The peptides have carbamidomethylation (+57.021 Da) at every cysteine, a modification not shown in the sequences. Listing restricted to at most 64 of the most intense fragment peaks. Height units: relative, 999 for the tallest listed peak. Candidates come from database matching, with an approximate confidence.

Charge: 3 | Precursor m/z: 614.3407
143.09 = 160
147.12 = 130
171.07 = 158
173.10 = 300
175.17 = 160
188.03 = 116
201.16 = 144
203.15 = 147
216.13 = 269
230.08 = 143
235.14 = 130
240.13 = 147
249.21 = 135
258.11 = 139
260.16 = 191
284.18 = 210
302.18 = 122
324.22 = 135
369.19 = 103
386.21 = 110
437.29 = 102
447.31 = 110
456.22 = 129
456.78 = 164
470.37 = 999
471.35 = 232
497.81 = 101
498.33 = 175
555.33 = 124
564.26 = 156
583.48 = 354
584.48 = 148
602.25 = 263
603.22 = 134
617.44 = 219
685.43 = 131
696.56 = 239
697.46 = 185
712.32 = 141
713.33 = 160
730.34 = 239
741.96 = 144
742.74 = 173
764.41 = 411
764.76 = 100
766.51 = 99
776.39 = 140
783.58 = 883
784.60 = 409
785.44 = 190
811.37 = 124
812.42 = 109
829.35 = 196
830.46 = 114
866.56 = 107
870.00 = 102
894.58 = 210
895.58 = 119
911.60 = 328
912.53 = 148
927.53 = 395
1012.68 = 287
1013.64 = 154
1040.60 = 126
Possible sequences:
  NTEQEQVTQSLLPILK - 99%
Modified residues: none | Monoisotopic mass: 1839.9942 Da | Error: +3.3 ppm | Share of listed intensity explained: 56% | Bonds covered: 12 of 15 | Source protein: ORC1-type DNA replication protein (Nmar_0001, A9A4Z2) | Neutral mass: 1840.000 Da | Order taken from the database: N1-T2, Q4-E5, P13-I14
Labelled peaks: y1 at 147.12, y2 at 260.16, y4 at 470.37, y5 at 583.48, y6 at 696.56, y7 at 783.58, y8 at 911.60, y9 at 1012.68, b2 at 216.13, b3^2 at 173.10, b5 at 602.25, b6 at 730.34, b7 at 829.35, y7-17 at 766.51, y8-17 at 894.58, b6-18 at 712.32, b6-17 at 713.33, b7-18 at 811.37, b10-18^2 at 564.26, b4-17 or y8^2 at 456.22, y4 isotope at 471.35, y5 isotope at 584.48, b5 isotope at 603.22, y7 isotope at 784.60, b7 isotope at 830.46, y8-17 isotope at 895.58, y8 isotope at 912.53, y9 isotope at 1013.64

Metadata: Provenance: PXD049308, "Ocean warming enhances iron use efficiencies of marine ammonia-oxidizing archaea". Organism of origin: Nitrosopumilus maritimus SCM1. Recorded for this sample: strain: SCM1; material: whole cells; medium: trace metal clean medium with 1 mM ammonia. For digestion, trypsin was used. The data come from Orbitrap Fusion. Expect fragment mass errors of up to 0.5 m/z.